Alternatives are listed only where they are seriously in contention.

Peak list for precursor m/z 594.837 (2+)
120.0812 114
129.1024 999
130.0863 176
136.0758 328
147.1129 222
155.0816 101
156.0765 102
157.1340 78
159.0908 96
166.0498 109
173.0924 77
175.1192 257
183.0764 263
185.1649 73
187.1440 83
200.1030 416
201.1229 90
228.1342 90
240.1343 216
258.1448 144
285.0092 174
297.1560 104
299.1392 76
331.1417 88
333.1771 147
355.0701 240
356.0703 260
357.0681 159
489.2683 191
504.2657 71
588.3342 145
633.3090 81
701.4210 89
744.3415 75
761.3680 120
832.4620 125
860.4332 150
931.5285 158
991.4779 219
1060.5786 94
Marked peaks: y1 = 147.1129, y3 = 333.1771, y5 = 489.2683, y6 = 588.3342, y7 = 701.4210, y8 = 832.4620, y9 = 931.5285, y10 = 1060.5786, b2 = 258.1448, y1-H2O = 129.1024, y1-NH3 = 130.0863, b2-H2O = 240.1343
Sequence: KEVMIVGVGEK
Estimated confidence: high, 99%
Calculated mass: 1187.6584 Da
Explained intensity: 40%
Cleavages seen: 8 of 10
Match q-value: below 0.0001
Source protein: ATP synthase F(1) complex subunit gamma, mitochondrial (Atp5f1c, Q91VR2)
Precursor neutral mass: 1187.659 Da
Specificity: one end was not made by the enzyme

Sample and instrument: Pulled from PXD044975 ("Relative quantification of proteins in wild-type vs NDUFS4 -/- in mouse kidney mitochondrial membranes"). Organism of origin: Mus musculus. Conditions of this sample: material: kidney mitochondrial membranes; genotype: wild type; health: healthy; time: age 4-5 weeks. Enzyme used for proteolysis: trypsin. Fragmentation was carried out by HCD, with Q Exactive HF as the instrument.